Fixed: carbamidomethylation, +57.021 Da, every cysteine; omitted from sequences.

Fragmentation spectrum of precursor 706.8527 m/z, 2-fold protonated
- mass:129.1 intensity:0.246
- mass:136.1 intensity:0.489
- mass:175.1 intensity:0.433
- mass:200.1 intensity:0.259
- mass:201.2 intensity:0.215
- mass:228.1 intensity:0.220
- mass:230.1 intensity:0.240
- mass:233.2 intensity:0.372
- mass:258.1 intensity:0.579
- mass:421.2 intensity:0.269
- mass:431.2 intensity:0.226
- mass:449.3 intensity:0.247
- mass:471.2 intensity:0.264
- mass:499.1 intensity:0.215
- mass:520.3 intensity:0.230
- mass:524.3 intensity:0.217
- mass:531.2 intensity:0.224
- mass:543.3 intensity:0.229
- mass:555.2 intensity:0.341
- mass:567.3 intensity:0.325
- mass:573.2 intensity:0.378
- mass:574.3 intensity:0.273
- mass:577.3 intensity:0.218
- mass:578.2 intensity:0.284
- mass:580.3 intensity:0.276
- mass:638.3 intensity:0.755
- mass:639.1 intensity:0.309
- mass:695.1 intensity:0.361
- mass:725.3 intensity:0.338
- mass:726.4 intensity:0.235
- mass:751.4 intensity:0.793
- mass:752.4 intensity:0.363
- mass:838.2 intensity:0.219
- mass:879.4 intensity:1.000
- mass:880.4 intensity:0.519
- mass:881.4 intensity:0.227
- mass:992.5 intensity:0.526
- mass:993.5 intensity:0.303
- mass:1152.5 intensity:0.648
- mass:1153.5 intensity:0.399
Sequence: YPCIQLAYTAGR
Conf.: very high
Mass error: -0.7 ppm | Share of listed intensity explained: 49% | Bond coverage: 7 of 11 | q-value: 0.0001 | Protein's organism: Trichodesmium erythraeum | Order not fixed by the main ion series: Y1-P2, Y8-G11
Peak assignments: 879.4 (y8), 751.4 (y7), 638.3 (y6), 1152.5 (y10), 992.5 (y9), 880.4 (y8 13C), 175.1 (y1), 1153.5 (y10 13C), 233.2 (a2), 752.4 (y7 13C), 567.3 (y5), 993.5 (y9 13C), 421.2 (b3), 577.3 (y10++)

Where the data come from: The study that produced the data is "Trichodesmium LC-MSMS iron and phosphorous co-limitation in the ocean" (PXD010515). Sample from Trichodesmium erythraeum IMS101. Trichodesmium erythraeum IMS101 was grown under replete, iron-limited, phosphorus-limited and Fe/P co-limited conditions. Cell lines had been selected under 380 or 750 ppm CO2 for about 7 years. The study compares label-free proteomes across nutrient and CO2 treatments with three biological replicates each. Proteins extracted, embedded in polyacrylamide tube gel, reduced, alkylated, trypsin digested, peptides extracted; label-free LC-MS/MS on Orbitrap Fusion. Conditions of this sample: strain: IMS101. The proteins had been digested by trypsin. Run on Orbitrap Fusion. Expect fragment mass errors of up to 0.5 m/z.